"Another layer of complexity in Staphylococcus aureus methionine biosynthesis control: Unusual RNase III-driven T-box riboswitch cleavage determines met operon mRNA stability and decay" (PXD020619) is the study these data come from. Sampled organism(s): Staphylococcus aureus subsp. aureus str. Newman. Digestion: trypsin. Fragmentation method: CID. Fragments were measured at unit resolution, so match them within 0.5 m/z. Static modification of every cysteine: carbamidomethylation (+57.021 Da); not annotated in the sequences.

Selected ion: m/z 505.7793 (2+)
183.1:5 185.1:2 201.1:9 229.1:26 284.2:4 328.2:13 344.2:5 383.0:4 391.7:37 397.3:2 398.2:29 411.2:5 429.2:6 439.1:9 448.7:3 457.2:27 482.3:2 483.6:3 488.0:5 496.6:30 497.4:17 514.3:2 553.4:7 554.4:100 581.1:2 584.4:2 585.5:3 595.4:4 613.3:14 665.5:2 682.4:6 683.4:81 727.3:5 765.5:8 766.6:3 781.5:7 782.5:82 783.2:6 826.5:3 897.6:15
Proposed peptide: IDVEGVNVR(+10) (prob. 0.99)
Mods: a heavy SILAC label on R9; Elemental formula: C36[13C]6H73N9[15N]4O15; Calculated mass: 1009.5432 Da; Backbone bonds with an ion: 8 of 8; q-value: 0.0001; Protein match: Translation initiation factor IF-2 (infB, A6QGG8); Species: Staphylococcus aureus; Neutral mass: 1009.544 Da; Order not shown by the fragments: none
Ion assignments:
183.1 5 ?
185.1 2 y1
201.1 9 a2
229.1 26 b2
284.2 4 y2
328.2 13 b3
344.2 5 ?
383.0 4 ?
391.7 37 y7++
397.3 2 ?
398.2 29 y3
411.2 5 ?
429.2 6 a4
439.1 9 b4-H2O
448.7 3 ?
457.2 27 b4
482.3 2 ?
483.6 3 ?
488.0 5 ?
496.6 30 prec-H2O++
497.4 17 ?
514.3 2 b5
553.4 7 ?
554.4 100 y5
581.1 2 ?
584.4 2 ?
585.5 3 ?
595.4 4 b6-H2O
613.3 14 b6
665.5 2 y6-H2O
682.4 6 ?
683.4 81 y6
727.3 5 b7
765.5 8 ?
766.6 3 ?
781.5 7 ?
782.5 82 y7
783.2 6 ?
826.5 3 b8
897.6 15 y8